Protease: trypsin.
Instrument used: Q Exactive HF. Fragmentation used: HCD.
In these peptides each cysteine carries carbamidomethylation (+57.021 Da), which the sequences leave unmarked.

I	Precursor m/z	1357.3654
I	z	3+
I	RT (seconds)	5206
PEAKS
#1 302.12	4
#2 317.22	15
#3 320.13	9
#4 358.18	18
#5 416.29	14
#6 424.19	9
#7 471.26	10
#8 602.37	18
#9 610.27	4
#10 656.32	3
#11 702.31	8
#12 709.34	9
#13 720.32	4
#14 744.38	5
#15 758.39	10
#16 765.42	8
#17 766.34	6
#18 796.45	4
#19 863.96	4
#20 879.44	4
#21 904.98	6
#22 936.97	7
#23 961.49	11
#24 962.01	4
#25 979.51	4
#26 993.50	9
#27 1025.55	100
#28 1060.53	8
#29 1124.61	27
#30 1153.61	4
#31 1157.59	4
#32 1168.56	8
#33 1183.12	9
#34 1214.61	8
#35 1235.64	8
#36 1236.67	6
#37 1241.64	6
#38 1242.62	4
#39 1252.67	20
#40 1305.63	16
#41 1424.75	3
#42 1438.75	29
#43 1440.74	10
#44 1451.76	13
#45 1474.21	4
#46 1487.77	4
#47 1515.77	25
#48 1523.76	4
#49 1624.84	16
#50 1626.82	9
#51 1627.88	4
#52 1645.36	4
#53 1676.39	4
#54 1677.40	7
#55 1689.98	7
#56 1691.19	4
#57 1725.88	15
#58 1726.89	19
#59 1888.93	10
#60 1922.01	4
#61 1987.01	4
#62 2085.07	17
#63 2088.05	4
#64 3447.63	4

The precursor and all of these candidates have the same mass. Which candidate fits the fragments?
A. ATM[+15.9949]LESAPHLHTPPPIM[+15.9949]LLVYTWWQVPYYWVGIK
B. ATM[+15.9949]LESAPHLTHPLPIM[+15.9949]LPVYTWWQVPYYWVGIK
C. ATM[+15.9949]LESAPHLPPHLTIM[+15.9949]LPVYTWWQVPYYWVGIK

B fits best. Ion matches (b and y): 14 for A, 21 for B and 16 for C.

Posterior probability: 99%
Identified fragments: {"y8": 1025.55, "y11": 1438.75, "y9": 1124.61, "b14": 1515.77, "y10": 1252.67, "b16 isotope": 1726.89, "y5": 602.37, "int(PIM[+15.9949])": 358.18, "y16": 2085.07, "y12": 1624.84, "b12": 1305.63, "y3": 317.22, "b16": 1725.88, "y4": 416.29, "y23^2": 1451.76, "y14": 1888.93, "int(LPIM[+15.9949])": 471.26, "b14^2": 758.39, "int(PYYWV)": 709.34, "b3": 320.13, "int(PYY)": 424.19, "b18^2": 993.50, "y10-NH3": 1235.64, "y6": 765.42, "b7-H2O": 702.31, "b11": 1168.56, "b22-H2O^2": 1214.61, "b17^2": 936.97, "int(PYYW)": 610.27, "a14": 1487.77, "b3-H2O": 302.12, "b18-CH4SO": 1922.01, "b7": 720.32, "b7-CH4SO": 656.32}